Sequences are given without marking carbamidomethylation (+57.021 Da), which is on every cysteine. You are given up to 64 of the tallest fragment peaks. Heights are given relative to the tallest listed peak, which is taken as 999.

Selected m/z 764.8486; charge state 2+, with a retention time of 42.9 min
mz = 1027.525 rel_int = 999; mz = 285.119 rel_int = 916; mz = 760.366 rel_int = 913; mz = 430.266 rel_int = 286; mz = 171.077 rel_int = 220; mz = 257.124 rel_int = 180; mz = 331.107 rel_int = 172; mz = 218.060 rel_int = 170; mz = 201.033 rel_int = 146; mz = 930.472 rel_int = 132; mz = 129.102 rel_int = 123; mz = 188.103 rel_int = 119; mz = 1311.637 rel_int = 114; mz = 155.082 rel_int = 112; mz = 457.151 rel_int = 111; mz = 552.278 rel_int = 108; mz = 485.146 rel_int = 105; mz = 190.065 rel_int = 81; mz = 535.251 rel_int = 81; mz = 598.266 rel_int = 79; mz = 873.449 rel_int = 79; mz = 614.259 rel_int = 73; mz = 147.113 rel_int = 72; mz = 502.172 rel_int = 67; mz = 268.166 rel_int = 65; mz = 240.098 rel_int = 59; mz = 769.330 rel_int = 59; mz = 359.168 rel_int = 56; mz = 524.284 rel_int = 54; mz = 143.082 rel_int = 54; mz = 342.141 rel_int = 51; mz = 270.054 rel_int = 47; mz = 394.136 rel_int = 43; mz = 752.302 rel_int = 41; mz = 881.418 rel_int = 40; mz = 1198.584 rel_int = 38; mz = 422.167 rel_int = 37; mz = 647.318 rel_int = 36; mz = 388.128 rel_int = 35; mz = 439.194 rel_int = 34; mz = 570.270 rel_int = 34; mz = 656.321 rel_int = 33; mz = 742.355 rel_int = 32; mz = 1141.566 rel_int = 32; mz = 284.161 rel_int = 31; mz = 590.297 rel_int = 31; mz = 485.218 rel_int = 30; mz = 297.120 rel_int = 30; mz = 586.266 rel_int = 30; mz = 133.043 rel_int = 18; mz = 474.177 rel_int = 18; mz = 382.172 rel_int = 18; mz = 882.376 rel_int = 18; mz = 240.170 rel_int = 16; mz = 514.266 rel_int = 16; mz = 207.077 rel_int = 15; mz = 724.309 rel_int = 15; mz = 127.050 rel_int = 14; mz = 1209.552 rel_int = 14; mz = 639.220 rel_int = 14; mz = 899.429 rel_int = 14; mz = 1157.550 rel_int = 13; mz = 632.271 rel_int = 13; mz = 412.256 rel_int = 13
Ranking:
1. GCP[Oxidation]GNPGLP[Oxidation]GCP[Oxidation]GLK - 0.75
2. other - 0.25
Neutral mass: 1527.683 Da
Interpreted peaks: y10 at 1027.525, P[Oxidation]GN internal at 285.119, y7 at 760.366, y4 at 430.266, P[Oxidation]G internal at 171.077, b3 at 331.107, b2 at 218.060, y9 at 930.472, y1-H2O at 129.102, y13 at 1311.637, PG internal at 155.082, P[Oxidation]GNPGL internal at 552.278, b5-NH3 at 485.146, a2 at 190.065, PGLP[Oxidation]GC internal at 598.266, y8 at 873.449, P[Oxidation]GCP[Oxidation]GL internal at 614.259, y1 at 147.113, b5 at 502.172, PGL internal at 268.166, b8 at 769.330, P[Oxidation]G-CO internal at 143.082, b8-NH3 at 752.302, y12 at 1198.584, y6 at 647.318, b4 at 388.128, P[Oxidation]GNPG internal at 439.194, y13++ at 656.321, y11 at 1141.566, GLP[Oxidation] internal at 284.161, y5 at 590.297, C(cam) immonium at 133.043, a5 at 474.177, P[Oxidation]GNP internal at 382.172, b9 at 882.376, y10++ at 514.266, b7-NH3 at 639.220, y4-H2O at 412.256

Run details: The proteins had been digested by trypsin. Instrument | Q Exactive.